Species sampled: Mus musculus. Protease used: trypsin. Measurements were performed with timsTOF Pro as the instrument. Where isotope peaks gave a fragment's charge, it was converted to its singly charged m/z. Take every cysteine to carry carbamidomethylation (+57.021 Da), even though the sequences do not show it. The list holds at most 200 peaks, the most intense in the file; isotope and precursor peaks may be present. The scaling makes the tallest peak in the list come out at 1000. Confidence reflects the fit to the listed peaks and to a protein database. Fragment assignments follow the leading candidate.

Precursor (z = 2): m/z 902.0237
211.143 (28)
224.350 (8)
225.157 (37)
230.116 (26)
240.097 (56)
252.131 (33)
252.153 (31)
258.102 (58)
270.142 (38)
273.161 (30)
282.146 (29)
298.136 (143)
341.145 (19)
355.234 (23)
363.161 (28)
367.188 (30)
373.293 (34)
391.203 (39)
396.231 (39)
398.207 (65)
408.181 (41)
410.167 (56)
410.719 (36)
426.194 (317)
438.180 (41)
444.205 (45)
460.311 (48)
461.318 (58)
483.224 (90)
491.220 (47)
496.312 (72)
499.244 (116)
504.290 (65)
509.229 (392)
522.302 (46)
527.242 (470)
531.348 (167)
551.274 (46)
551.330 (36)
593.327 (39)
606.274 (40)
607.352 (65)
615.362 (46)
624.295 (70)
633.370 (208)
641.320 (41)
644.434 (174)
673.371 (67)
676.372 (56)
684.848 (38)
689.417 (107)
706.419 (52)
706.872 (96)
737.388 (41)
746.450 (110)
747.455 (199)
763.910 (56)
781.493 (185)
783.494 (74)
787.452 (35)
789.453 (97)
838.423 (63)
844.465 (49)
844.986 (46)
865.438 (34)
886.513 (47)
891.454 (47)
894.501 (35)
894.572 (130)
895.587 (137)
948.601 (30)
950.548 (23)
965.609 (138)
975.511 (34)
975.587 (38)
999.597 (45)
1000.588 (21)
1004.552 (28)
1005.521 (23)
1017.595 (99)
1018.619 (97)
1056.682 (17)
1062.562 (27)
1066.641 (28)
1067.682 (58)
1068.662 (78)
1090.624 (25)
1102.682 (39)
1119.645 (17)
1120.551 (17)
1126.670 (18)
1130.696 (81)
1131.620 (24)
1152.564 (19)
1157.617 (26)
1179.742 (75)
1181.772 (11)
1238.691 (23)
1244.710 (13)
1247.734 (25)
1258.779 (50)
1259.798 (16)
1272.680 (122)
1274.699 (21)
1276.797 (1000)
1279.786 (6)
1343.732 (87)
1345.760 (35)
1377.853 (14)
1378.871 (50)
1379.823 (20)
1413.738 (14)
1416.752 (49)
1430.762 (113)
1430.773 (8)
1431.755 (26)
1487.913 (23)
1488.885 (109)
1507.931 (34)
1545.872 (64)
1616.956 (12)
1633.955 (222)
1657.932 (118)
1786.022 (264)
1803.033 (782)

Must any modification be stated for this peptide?
No, nothing to report.

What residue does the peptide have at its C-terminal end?
Lysine, i.e. K.

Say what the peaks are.
y4 460.311, y5 +A 531.348, y6 +L 644.434, y7 +H 781.493, y8 +L 894.572, y9 +A 965.609, y10 +T 1066.641, y11 +L 1179.742, y12 +P 1276.797, y13 +T 1377.853, y13++ 689.417, b3 +PAE 298.136, b4 +Q 426.194, b5 +T 527.242, b6 +P 624.295, b7 +L 737.388, b8 +T 838.423, b12 1272.680, b13 +A 1343.732, b14 +S 1430.762, y9-NH3 948.601, y12-H2O 1258.779, y14-H2O 1487.913, y14-NH3 1488.885, y15-H2O 1616.956, y16-NH3++ 844.986, b4-H2O 408.181, b5-H2O 509.229, b6-H2O 606.274, b9-H2O 891.454, b10-H2O 1004.552, b10-NH3 1005.521, b14-NH3 1413.738, b14-H2O++ 706.872, b15-NH3++ 763.910, a3 270.142, prec 1803.033, internal PL 211.143, internal PLTAL 496.312, internal PLTALH 633.370, b14 M+1 1431.755

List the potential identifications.
PAEQTPLTALHLASLIK (secure)

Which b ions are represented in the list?
b3, b4, b5, b6, b7, b8, b12, b13 and b14.